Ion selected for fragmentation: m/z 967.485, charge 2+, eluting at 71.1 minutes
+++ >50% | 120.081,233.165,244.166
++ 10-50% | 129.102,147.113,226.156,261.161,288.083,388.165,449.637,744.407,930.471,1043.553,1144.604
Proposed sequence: FLDGDELTLADC[Carbamidomethyl]NLLPK
Match probability: 90%
Chemical formula: C85H136N20O29S; Backbone bonds with an ion: 7 of 16; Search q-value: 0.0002; Neutral mass: 1932.955 Da; Residues whose order the peaks leave open: F1-L2, D3-L7, A10-D11, C12-L15
Fragment ions:
- 120.081: imm. F
- 129.102: y1-H2O+
- 147.113: y1+
- 226.156: y2-H2O+
- 233.165: a2+
- 244.166: y2+
- 261.161: b2+
- 288.083: int. DGD
- 388.165: int. C[Carbamidomethyl]NL
- 744.407: y6+
- 930.471: y8+
- 1043.553: y9+
- 1144.604: y10+

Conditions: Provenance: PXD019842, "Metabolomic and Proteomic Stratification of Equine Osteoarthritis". Sample source (organism): Equus caballus. Sample details: material: synovial fluid; extract: ProteoMiner depleted. Peptides were generated by digestion with trypsin. Instrument | Q Exactive.